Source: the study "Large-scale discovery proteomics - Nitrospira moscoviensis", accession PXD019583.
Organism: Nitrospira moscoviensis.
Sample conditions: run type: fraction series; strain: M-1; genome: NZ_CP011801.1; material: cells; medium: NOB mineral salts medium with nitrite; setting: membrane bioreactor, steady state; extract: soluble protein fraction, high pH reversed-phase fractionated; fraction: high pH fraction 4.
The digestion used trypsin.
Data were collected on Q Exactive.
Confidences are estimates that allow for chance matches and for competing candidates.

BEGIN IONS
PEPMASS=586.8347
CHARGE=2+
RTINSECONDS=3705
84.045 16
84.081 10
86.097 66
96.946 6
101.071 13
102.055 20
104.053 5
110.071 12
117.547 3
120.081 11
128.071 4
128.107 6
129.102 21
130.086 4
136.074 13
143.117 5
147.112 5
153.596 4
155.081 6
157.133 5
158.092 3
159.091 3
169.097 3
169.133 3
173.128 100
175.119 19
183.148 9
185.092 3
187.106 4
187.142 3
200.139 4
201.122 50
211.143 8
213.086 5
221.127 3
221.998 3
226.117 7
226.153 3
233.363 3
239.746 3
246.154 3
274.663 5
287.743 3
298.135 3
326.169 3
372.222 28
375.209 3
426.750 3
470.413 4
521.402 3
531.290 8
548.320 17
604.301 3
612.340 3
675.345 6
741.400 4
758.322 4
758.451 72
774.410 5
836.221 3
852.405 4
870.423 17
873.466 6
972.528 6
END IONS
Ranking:
- TVVDPLPLYR [0.99]
Modified residues: none
Formula: C55H89N13O15
Precursor mass error: -4.5 ppm
Matched intensity: 55%
Bond coverage: 4 of 9
From protein: Uncharacterized protein (NITMOv2_3860, A0A0K2GHZ6)
Location: 50-59
Precursor neutral mass: 1171.655 Da
Residues whose order the peaks leave open: T1-V2, V3-D4, P5-L6, P7-Y9
Peak identities: 86.097 = immonium L/I, 136.074 = immonium Y, 158.092 = y1-NH3, 173.128 = a2, 175.119 = y1, 183.148 = int(PL-CO), 185.092 = int(DP-CO), 201.122 = b2, 211.143 = int(PL), 213.086 = int(DP), 326.169 = int(DPL), 531.290 = y4-NH3, 548.320 = y4, 758.451 = y6
Another precursor seems to contribute: LRENVEELVATMPGAK (3+, m/z 586.31): 147.112 = y1, 372.222 = y4, 612.340 = b5, 675.345 = y7, 774.410 = y8, 870.423 = b7